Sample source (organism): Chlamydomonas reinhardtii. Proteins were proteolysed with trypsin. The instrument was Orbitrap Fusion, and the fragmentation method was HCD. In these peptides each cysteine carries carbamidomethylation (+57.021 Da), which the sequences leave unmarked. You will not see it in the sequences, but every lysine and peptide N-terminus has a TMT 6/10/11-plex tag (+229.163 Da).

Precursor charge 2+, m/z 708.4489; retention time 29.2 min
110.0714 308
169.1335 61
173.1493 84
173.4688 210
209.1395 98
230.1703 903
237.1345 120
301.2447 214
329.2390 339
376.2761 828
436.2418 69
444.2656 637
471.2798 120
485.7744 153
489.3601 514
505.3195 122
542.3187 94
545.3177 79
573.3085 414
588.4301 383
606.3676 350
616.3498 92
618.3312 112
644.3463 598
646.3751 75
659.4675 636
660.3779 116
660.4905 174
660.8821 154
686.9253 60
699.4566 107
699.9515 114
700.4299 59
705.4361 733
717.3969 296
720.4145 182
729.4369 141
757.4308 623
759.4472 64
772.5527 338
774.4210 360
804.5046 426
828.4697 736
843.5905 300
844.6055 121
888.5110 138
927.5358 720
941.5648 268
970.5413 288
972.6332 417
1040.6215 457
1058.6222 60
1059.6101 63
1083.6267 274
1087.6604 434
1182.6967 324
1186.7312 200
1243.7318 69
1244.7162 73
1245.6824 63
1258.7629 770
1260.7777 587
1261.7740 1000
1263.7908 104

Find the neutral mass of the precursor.
That works out to 1414.883 Da: (m/z − 1.00728) × 2.

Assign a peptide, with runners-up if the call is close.
VDEAIAVLK, very high, 99%

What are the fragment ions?
230.1703 [cleaved tag]; 301.2447 [a(1)]; 329.2390 [b(1)]; 376.2761 [y(1)]; 444.2656 [b(2)]; 489.3601 [y(2)]; 545.3177 [a(3)]; 573.3085 [b(3)]; 588.4301 [y(3)]; 616.3498 [a(4)]; 644.3463 [b(4)]; 659.4675 [y(4)]; 729.4369 [a(5)]; 757.4308 [b(5)]; 772.5527 [y(5)]; 828.4697 [b(6)]; 843.5905 [y(6)]; 927.5358 [b(7)]; 972.6332 [y(7)]; 1040.6215 [b(8)]; 1087.6604 [y(8)]

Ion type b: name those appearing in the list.
b1, b2, b3, b4, b5, b6, b7 and b8.

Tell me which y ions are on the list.
y1, y2, y3, y4, y5, y6, y7 and y8.

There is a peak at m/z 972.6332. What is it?
m/z 972.6332 is identified as y(7), representing the last 7 residues (EAIAVLK), charge 1+.